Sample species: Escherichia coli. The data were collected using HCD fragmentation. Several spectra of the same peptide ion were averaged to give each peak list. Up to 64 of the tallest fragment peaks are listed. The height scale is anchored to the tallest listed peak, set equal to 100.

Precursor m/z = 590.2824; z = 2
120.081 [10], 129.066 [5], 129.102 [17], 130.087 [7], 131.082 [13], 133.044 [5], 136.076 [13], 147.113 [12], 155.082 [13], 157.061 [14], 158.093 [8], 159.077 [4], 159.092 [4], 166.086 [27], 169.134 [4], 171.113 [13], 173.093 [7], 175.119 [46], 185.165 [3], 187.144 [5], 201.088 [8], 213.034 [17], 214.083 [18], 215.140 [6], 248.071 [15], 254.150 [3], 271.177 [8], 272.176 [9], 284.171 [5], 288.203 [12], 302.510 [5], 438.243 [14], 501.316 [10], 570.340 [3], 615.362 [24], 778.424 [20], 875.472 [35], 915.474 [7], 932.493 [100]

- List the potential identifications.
  SC(+57.02)GPYNNVLR (very strong, 99%)

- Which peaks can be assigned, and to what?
  932.493 -> y8; 175.119 -> y1; 875.472 -> y7; 615.362 -> y5; 778.424 -> y6; 248.071 -> b2; 438.243 -> y7^2; 155.082 -> internal-GP; 136.076 -> imm. Y; 288.203 -> y2; 501.316 -> y4; 271.177 -> y2-17; 158.093 -> y1-17; 915.474 -> y8-17; 133.044 -> imm. C(cam)

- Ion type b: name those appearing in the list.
  b2.

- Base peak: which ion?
  The ion observed at m/z 932.493 is y8. It represents the last 8 residues (GPYNNVLR), charge 1+.